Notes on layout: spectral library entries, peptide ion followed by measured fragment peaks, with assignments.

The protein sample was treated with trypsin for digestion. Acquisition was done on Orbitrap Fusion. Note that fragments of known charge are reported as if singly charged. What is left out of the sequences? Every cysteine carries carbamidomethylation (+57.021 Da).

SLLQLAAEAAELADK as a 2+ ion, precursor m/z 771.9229
101.071 19 immonium Q
112.467 15
120.081 19
129.102 30 y1-H2O
131.118 24
141.041 11
155.071 10
173.128 81 a2
178.054 25
201.123 100 b2
210.025 14
225.125 12
234.121 13
242.151 90 internal LQ
247.395 14
262.143 12 y2
294.045 12
296.161 12
314.207 20 b3
333.176 27 y3
365.732 10
396.790 14
424.183 11
424.254 12 b4-H2O
442.264 12 b4
446.260 34 y4
476.657 11
555.350 14 b5
646.331 14 y6
651.020 12
656.328 11
702.339 11
717.374 14 y7
846.423 21 y8
859.365 13
917.452 53 y9
918.443 19
982.812 13
988.482 79 y10
1101.572 35 y11
1443.214 12
Chance of being right: 0.99

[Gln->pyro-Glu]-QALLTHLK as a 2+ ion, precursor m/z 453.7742
105.066 34
110.071 22 immonium H
110.993 3
120.081 11
129.102 19 y1-H2O
129.211 2
130.086 15 y1-NH3
136.076 59
140.022 3
142.210 2
147.113 25 y1
155.082 18 a2
157.133 3
173.129 5
175.118 17
178.053 5
181.061 12
183.076 10 b2
185.128 4
195.705 3
197.128 4
199.070 6
199.181 8
209.165 6
210.149 9
215.140 4
216.098 41
220.942 11
223.154 4
239.113 37
249.159 40
251.149 20
260.197 29 y2
268.166 7 a3
277.155 5
296.161 16 b3
306.196 7 y5^2
329.181 6
334.187 7 internal LTH-H2O
352.198 40 internal LTH
389.251 8 y7-H2O^2
393.021 9
397.255 29 y3
435.333 87
437.285 6
465.282 7 internal LLTH
480.292 6 y4-H2O
498.304 100 y4
502.336 8
506.308 8
577.345 34
593.376 8 y5-H2O
611.388 62 y5
631.379 32
647.346 3 b6
690.426 45
724.472 14 y6
744.456 3
801.450 3
906.540 17 prec
Chance of being right: 0.99

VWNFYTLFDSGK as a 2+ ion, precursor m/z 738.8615
102.055 11
110.071 6
120.081 14 immonium F
127.087 33
129.103 15 y1-H2O
130.065 7
130.086 4 y1-NH3
132.081 5
133.086 26
136.076 5 immonium Y
147.113 11 y1
159.091 11 immonium W
172.073 4
177.112 9
178.053 4
185.164 6
187.087 16
200.139 5
201.124 4
204.134 3 y2
215.139 3
218.150 8
222.049 3
222.071 4
229.119 9
230.078 3
248.159 10
258.105 5
258.160 18 a2
262.120 5
286.155 24 b2
289.188 5
291.166 7 y3
301.129 5
327.201 3
343.159 5
368.123 4
400.199 7 b3
403.229 12
406.191 8 y4
437.213 3
458.188 6
471.364 3
486.206 3
516.315 6
527.159 100
551.256 9
553.260 12 y5
557.263 3
604.264 3
663.378 14
717.362 3
765.345 3
767.384 12 y7
774.413 4
779.364 26
792.446 3
878.440 15
879.441 15
880.432 6
930.444 12 y8
1077.510 4 y9
1092.567 4
1191.556 11 y10
Chance of being right: 0.99